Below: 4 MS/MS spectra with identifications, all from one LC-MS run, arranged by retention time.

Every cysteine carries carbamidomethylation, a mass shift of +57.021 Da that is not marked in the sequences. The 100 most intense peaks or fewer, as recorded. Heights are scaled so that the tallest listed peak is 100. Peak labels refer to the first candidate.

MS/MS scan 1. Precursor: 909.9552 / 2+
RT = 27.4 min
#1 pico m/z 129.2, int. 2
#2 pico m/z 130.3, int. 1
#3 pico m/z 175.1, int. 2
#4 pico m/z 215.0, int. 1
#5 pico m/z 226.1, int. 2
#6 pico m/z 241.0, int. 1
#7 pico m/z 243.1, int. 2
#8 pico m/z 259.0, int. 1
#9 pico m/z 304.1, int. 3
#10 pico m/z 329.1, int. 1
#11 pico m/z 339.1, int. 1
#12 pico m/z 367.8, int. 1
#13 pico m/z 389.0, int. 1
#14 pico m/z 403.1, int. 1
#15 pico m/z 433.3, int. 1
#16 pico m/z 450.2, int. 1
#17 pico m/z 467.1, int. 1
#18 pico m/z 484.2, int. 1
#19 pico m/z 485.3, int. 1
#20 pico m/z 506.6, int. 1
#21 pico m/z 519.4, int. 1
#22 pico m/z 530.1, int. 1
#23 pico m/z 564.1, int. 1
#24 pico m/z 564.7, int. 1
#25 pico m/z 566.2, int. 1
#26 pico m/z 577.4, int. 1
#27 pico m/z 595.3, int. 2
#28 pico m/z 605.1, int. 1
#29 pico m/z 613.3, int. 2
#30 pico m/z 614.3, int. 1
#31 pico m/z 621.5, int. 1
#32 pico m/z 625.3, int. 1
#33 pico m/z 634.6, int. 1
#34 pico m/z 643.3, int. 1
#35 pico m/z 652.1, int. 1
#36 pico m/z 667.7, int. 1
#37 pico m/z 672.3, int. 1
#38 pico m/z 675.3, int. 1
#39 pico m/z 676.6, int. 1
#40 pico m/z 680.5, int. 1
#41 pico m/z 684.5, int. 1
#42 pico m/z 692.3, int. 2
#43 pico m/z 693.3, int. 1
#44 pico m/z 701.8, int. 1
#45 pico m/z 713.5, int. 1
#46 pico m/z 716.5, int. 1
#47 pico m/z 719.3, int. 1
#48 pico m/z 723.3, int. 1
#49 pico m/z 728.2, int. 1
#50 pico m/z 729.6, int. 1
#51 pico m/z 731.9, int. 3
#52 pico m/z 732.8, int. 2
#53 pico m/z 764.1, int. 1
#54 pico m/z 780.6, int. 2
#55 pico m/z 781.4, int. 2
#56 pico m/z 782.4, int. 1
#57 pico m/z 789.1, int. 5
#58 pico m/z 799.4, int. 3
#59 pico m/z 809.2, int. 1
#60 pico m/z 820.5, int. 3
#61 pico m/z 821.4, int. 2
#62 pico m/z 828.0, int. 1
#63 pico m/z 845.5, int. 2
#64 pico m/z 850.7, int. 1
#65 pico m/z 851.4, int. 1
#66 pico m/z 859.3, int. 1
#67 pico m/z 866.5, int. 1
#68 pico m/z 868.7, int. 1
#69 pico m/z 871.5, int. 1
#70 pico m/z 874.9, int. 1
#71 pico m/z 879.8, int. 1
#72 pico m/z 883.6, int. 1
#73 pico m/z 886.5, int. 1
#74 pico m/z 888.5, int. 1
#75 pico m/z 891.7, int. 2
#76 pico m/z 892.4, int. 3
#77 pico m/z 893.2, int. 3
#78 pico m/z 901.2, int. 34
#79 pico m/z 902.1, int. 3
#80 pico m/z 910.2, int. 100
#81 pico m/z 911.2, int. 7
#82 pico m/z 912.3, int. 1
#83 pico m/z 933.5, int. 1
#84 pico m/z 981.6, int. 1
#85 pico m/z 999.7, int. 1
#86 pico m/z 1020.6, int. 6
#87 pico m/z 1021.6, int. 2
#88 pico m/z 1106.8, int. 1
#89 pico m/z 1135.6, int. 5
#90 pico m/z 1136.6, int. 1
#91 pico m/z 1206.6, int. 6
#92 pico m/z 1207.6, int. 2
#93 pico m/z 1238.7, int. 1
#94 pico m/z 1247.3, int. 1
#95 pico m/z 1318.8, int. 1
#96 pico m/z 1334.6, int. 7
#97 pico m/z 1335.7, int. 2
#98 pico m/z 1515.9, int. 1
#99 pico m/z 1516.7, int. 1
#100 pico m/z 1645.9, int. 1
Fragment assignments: p-H2O++ 901.2; y11 1334.6; y10 1206.6; y8 1020.6; y13++ 789.1; y9 1135.6; y6 820.5; y2 304.1; b7 799.4; y12++ 731.9; b5-H2O 595.3; b5 613.3; b2-NH3 226.1; y1 175.1; y5 692.3; y8 isotope 1021.6; y6 isotope 821.4; b2 243.1; y10 isotope 1207.6; y14++ 845.5; y11 isotope 1335.7; b3-H2O 339.1; b6 684.5; b13 1515.9; y9 isotope 1136.6; y3 433.3; y5 isotope 693.3; b4 485.3; y7 933.5; b9-H2O 981.6; b8 886.5; y5-NH3 675.3; b13 isotope 1516.7; b5 isotope 614.3
Peptide call: ELNKQADSIKQMEER, 0.99

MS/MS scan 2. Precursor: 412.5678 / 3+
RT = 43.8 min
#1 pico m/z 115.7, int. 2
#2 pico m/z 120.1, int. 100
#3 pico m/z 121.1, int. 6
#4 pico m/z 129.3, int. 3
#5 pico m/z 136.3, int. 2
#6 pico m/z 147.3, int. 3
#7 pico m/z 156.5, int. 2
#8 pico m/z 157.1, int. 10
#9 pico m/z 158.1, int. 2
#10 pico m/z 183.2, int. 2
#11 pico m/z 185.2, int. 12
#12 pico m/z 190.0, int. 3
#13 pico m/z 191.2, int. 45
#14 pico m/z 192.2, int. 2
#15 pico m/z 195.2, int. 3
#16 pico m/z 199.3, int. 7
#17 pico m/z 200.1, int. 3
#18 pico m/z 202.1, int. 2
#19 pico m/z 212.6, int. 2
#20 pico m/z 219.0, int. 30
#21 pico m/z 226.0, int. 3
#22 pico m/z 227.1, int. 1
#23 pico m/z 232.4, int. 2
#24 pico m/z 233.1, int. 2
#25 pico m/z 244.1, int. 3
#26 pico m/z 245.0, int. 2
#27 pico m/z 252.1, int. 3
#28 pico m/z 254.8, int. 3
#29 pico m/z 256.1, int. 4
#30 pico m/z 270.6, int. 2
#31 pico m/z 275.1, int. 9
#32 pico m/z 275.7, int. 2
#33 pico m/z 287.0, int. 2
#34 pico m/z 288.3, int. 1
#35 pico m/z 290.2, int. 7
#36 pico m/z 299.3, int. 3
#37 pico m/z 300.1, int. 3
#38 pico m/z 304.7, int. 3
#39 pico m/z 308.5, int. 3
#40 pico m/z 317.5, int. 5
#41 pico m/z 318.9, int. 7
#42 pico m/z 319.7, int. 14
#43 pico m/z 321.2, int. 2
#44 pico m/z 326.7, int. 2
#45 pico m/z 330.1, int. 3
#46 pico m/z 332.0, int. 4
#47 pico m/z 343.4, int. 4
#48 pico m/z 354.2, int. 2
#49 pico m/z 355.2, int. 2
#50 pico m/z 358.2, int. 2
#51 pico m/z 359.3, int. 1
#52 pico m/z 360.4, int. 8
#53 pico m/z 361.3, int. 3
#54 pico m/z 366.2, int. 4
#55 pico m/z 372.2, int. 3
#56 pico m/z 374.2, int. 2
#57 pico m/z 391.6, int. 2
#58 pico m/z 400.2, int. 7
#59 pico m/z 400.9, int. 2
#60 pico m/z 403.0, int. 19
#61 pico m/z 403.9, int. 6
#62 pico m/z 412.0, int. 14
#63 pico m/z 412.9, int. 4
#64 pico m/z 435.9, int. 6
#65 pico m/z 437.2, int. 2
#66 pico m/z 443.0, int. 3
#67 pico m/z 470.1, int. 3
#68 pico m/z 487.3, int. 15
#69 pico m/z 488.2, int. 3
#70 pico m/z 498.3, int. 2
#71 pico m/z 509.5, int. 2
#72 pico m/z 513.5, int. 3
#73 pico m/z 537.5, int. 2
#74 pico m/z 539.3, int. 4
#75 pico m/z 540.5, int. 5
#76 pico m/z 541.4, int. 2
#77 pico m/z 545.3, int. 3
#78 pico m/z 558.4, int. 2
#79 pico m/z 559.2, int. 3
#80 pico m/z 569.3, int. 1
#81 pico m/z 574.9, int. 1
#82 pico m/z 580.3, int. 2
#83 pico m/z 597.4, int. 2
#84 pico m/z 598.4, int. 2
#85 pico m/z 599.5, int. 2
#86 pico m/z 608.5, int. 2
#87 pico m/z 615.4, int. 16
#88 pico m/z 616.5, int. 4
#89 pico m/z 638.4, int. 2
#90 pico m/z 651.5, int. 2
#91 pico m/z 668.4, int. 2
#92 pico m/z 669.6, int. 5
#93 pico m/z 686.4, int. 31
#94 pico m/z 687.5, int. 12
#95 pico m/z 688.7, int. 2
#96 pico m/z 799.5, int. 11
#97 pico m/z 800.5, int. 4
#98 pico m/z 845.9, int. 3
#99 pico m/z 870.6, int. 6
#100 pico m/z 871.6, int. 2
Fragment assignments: immonium F 120.1; a2 191.2; y6 686.4; b2 219.0; y5 615.4; y4 487.3; y6 isotope 687.5; y7 799.5; b3 366.2; y5 isotope 616.5; y7 isotope 800.5; y4 isotope 488.2
Peptide call: FAFALAQSRPK, 0.99

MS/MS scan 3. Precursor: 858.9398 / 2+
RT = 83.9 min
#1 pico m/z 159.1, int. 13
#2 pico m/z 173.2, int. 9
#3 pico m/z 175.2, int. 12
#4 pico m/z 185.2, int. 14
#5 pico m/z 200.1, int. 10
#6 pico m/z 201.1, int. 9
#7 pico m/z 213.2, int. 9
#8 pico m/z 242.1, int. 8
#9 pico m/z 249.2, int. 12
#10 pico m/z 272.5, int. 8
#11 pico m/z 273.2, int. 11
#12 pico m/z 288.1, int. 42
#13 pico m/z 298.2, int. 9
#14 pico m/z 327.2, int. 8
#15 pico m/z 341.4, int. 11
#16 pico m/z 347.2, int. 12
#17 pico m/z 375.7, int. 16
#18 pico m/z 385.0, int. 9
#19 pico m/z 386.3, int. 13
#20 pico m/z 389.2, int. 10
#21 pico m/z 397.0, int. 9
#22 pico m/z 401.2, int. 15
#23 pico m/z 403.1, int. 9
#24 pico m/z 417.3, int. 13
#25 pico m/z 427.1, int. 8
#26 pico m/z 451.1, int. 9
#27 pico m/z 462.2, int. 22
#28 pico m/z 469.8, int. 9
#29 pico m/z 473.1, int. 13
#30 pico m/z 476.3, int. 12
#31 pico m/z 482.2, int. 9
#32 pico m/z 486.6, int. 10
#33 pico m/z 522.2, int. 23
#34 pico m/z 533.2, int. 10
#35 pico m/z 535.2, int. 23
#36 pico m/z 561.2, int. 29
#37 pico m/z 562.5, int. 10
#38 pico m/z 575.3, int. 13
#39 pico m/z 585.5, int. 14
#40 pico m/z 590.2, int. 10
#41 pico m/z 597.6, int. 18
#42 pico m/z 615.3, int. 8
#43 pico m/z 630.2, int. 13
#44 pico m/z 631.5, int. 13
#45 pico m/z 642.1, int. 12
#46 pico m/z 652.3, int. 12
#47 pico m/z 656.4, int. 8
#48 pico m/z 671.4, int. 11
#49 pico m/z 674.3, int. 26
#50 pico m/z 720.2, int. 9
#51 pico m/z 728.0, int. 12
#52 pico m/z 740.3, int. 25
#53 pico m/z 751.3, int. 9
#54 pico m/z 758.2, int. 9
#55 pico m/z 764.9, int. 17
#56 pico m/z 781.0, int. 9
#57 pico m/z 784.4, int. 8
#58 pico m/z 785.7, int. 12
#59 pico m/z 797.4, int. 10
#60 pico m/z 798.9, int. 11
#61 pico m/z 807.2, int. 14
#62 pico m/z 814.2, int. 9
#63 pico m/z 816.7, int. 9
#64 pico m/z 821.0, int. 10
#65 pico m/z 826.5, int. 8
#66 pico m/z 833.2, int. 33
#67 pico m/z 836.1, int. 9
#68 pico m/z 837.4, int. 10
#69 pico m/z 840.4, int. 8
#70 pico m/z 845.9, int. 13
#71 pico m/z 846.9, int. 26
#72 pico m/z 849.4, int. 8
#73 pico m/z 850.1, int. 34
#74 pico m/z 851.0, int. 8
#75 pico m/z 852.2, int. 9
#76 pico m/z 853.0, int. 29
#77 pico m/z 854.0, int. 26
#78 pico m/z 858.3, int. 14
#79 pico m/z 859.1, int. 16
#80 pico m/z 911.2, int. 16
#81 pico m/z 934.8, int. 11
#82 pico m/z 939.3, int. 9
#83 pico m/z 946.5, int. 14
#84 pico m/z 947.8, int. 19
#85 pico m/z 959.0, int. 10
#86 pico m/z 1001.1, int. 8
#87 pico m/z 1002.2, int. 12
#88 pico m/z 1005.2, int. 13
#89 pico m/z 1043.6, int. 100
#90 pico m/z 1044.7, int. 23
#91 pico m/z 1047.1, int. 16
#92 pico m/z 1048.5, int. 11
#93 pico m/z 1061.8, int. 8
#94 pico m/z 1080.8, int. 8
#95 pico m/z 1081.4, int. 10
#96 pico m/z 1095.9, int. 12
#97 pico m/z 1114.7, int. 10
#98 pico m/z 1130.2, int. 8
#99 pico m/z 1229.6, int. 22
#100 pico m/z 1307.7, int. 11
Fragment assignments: y10 or b10 1043.6; y2 288.1; p-H2O++ 850.1; y6 or b6 674.3; y11 1229.6; y9 946.5; immonium W 159.1; y5 575.3; y1 175.2; y3 403.1; b6-H2O 656.4; y11++ 615.3
Peptide call: AVIGFWPANSVGDDIR, 0.99

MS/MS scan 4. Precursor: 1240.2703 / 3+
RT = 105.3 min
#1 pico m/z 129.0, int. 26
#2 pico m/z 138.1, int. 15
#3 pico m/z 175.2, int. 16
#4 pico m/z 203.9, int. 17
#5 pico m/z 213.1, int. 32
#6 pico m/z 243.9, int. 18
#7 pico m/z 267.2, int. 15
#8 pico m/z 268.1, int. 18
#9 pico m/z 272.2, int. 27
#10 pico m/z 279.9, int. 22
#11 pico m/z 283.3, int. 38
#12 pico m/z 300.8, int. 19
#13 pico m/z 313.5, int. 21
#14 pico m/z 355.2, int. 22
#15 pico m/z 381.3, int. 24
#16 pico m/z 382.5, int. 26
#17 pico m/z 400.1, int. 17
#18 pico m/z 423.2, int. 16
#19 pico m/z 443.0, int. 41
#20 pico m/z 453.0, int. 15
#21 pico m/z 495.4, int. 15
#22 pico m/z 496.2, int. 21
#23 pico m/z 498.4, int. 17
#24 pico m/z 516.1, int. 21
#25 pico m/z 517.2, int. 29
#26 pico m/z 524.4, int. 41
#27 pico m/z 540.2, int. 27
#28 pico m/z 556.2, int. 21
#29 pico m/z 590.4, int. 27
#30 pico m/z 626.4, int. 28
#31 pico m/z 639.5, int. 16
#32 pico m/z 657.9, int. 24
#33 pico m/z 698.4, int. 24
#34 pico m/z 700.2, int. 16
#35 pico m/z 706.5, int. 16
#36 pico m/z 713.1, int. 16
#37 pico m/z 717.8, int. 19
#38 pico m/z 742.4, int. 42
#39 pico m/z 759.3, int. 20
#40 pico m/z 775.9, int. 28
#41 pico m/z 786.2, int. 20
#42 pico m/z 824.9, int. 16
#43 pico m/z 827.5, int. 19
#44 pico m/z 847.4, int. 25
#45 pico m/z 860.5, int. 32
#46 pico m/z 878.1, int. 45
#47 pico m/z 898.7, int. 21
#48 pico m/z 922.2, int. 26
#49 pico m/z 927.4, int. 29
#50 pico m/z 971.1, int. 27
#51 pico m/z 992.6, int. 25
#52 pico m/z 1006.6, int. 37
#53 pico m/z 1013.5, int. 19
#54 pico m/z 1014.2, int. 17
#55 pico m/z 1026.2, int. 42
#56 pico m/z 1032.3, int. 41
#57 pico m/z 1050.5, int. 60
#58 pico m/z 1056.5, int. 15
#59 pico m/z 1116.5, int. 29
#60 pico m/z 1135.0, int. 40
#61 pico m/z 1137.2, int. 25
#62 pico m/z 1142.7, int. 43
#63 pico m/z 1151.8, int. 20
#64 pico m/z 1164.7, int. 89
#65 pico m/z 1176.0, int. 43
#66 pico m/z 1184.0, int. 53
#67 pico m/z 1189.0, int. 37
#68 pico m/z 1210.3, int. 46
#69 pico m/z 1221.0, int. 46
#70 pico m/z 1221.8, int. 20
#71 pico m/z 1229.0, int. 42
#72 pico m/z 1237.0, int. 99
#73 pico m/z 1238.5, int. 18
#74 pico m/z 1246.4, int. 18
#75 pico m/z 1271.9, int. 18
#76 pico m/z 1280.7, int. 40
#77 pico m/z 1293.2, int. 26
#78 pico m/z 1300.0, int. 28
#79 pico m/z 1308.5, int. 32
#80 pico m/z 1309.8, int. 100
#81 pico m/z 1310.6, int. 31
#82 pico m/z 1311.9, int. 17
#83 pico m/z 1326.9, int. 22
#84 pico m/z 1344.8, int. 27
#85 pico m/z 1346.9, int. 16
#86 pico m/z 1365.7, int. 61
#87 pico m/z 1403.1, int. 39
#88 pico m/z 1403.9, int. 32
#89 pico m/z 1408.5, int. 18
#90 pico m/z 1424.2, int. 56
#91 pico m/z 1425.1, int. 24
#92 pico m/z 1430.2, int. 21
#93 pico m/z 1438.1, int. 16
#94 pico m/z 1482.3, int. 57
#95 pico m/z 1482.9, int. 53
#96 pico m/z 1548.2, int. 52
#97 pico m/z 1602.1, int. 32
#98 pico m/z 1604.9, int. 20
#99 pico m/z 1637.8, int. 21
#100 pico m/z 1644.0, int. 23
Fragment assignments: y12 1365.7; y26++ 1424.2; b19++ 1006.6; b31++ 1602.1; y11 1308.5; b7 626.4; y2 272.2; b18++ 971.1; b2 129.0; y7 847.4; y4 516.1; y6-NH3 759.3; y1 175.2; b6-H2O 495.4
Peptide call: GATVIAIMDPYGHEDELKAAAEAGVNTFAMELMPR, 0.90

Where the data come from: This sample is of Methylorubrum extorquens PA1 origin. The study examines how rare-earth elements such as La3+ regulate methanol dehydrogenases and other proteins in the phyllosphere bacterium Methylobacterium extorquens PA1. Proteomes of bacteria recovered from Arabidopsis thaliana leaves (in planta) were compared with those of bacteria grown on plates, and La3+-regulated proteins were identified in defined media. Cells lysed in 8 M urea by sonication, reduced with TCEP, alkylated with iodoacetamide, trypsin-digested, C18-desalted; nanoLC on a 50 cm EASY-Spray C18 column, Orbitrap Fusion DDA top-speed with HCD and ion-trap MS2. Conditions of this sample: strain: PA1; material: bacterial cells; setting: in planta (Arabidopsis thaliana phyllosphere). The proteins had been digested by trypsin. Recorded with HCD fragmentation (instrument: Orbitrap Fusion). Fragment m/z values are accurate only to about 0.5.